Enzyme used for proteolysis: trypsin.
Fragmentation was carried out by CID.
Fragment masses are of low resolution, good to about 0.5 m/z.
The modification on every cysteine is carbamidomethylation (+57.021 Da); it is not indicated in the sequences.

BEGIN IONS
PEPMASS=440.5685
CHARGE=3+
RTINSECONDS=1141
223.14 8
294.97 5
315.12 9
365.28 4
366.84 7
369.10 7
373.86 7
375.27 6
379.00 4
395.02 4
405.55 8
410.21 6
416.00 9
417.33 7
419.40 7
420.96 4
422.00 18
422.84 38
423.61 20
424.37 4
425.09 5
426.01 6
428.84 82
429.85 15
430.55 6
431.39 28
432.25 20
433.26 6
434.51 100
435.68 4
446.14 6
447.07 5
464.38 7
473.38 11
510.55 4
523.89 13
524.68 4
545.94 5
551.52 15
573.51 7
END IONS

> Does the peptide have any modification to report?
Nope.

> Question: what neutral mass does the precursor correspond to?
1318.684 Da; that is (m/z − 1.00728) times 3.

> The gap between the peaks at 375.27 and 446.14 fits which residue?
A residue mass of 71.04, that of alanine (A), matches the observed gap of 70.87.

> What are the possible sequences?
VTNTATGTQATVR
Reliability: firm

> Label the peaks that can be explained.
315.12 (b3+) | 375.27 (y3+) | 416.00 (b4+) | 428.84 (b9-H2O++) | 434.51 (prec-H2O+++) | 446.14 (y4+) | 473.38 (b10++) | 523.89 (b11++)